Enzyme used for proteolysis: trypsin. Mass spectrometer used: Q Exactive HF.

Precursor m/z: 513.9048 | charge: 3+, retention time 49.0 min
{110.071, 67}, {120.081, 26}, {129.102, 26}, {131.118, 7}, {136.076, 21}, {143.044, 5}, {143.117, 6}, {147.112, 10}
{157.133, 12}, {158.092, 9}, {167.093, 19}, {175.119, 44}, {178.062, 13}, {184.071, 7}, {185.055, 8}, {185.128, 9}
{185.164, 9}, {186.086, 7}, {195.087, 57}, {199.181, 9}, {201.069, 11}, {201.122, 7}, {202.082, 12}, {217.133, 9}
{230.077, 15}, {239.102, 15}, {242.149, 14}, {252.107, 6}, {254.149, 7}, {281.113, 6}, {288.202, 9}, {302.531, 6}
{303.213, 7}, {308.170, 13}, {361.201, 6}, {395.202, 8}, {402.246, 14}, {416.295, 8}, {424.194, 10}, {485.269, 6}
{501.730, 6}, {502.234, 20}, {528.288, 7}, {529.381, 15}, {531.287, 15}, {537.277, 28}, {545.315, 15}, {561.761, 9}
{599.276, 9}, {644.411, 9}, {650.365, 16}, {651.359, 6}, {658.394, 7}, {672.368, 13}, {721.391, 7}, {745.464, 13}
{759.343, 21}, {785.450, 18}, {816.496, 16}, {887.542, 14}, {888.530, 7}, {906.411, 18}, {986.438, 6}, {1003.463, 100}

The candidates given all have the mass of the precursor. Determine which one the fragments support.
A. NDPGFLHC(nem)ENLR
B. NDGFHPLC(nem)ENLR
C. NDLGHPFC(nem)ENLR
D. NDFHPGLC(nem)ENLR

NDLGHPFC(nem)ENLR, option C.

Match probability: 99%
What each peak is:
110.07 imm H
120.08 imm F
158.09 y1-17
167.09 internal GH-28
175.12 y1
195.09 internal GH
202.08 a2
230.08 b2
288.20 y2
308.17 internal LGH
402.25 y3
502.23 y7(2+)
531.29 y4
561.76 y8-18(2+)
599.28 y9(2+)
759.34 y5
906.41 y6
986.44 y7-17
1003.46 y7
Probable second peptide in the scan: HNTALLAATDLLKR, charge 3, m/z 512.97; its peaks: b2 252.11, y2 303.21, y3 416.30, b4 424.19, y4 529.38, b5 537.28, y5 644.41, b6 650.37, y7 816.50